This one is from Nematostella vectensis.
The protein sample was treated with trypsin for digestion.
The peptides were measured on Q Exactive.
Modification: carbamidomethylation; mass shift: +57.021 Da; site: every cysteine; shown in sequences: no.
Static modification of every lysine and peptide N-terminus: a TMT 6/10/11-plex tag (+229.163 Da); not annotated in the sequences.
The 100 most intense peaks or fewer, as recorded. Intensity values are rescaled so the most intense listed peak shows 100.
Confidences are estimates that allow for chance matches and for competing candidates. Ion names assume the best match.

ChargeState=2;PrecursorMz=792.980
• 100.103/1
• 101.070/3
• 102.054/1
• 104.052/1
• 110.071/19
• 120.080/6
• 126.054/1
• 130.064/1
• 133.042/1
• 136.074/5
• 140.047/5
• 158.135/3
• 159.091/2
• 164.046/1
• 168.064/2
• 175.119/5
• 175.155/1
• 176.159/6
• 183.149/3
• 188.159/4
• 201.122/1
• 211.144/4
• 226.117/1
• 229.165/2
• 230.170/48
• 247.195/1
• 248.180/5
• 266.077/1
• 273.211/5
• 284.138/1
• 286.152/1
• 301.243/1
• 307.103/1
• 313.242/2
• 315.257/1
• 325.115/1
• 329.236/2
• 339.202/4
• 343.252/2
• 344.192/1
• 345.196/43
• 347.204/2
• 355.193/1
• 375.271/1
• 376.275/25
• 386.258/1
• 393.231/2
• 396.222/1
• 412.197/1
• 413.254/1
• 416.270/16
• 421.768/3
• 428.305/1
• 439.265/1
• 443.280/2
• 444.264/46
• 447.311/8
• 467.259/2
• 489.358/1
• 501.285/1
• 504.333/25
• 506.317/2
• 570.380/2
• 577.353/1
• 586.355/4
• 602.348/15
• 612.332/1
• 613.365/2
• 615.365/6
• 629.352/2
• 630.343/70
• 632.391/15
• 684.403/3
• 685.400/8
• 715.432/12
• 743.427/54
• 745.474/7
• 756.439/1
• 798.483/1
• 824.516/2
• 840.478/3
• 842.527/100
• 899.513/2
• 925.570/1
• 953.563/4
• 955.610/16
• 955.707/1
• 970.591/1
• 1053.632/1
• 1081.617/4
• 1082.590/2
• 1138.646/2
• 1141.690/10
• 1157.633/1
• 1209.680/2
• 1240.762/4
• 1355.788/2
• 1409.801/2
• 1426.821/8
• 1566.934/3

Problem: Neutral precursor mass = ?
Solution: 1583.945 Da, the result of (m/z minus 1.00728) times 2.

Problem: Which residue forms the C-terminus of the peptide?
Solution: It is lysine (K).

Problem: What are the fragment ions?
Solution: 101.070 is Q immonium, 159.091 is W immonium, 183.149 is internal LP-CO, 211.144 is internal LP, 230.170 is cleaved tag, 286.152 is internal VW, 339.202 is internal PLQ, 345.196 is b1, 376.275 is y1, 396.222 is internal PLQG, 413.254 is y6-NH3^2+, 416.270 is a2, 421.768 is y6^2+, 444.264 is b2, 447.311 is y2, 467.259 is internal PLQGA, 504.333 is y3, 602.348 is a3, 612.332 is b3-H2O, 615.365 is y4-NH3, 630.343 is b3, 632.391 is y4, 715.432 is a4, 743.427 is b4, 745.474 is y5, 840.478 is b5, 842.527 is y6, 925.570 is a6, 953.563 is b6, 955.610 is y7, 1053.632 is a7, 1081.617 is b7, 1138.646 is b8, 1141.690 is y8, 1209.680 is b9, 1240.762 is y9

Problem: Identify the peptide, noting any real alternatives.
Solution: DVWLPLQGAK
How sure: firm
Other candidates: nothing close

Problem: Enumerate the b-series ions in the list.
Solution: b1, b2, b3, b4, b5, b6, b7, b8 and b9.

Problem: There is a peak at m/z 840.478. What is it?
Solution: The identity of the m/z 840.478 peak is b5: the first 5 residues (DVWLP), charge 1+.

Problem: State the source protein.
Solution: Uncharacterized protein (NEMVEDRAFT_v1g239955, A7RQE8), residues 395 to 404.

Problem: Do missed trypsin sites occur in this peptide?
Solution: None present.